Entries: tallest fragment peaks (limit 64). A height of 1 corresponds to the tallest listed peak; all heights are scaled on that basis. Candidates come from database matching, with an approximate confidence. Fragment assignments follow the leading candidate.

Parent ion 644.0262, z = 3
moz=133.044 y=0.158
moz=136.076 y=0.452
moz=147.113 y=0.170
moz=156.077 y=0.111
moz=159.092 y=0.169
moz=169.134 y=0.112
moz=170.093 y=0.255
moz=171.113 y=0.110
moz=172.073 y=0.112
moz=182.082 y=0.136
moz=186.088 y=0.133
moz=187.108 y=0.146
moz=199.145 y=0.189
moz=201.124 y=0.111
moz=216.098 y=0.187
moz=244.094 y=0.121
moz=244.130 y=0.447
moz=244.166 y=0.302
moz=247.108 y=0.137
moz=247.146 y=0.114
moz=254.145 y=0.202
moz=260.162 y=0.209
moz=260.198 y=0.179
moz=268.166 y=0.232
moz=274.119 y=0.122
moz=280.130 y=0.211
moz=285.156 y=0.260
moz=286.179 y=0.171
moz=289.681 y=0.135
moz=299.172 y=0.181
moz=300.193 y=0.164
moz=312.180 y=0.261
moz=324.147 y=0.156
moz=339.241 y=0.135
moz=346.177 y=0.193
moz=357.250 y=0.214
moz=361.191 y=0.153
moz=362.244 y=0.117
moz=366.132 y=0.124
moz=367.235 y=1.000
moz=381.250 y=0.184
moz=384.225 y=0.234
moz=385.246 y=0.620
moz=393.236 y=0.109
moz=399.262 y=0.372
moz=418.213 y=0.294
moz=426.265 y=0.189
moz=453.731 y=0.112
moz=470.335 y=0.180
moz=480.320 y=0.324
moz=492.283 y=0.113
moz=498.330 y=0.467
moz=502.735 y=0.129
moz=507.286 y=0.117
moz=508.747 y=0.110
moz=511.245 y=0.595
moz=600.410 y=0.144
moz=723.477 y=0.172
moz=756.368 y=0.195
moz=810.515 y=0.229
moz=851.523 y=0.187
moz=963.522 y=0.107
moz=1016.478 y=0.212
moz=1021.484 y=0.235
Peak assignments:
  147.113 y1
  244.166 y2
  357.250 y3
  470.335 y4
  723.477 y7
  362.244 y7²⁺
  810.515 y8
  393.236 b3
  507.286 b4
  254.145 b4²⁺
  361.191 b6²⁺
  418.213 b7²⁺
  453.731 b8²⁺
  1021.484 b9
  511.245 b9²⁺
  339.241 y3-H2O
  502.735 b9-NH3²⁺
  367.235 internal PVGL
  381.250 internal GLIP
  480.320 internal PVGLI
Suggested sequence: RVHNVDNADVSPVGLIPK (confidence 99%)
Modified residues: none
Error: +7.0 ppm
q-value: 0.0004
Species: Nematostella vectensis
Precursor neutral mass: 1929.057 Da
Termini: one end was not made by the enzyme
Residues the ladder does not order: R1-H3, V5-D6, P12-G14

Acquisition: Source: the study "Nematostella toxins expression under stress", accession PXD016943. Sample from Nematostella vectensis. The sample: material: whole polyps (3 females pooled); strain: North Carolina population; treatment: control (20 °C, normal conditions). Cleaved with trypsin. Precursors were fragmented using HCD; instrument: Q Exactive.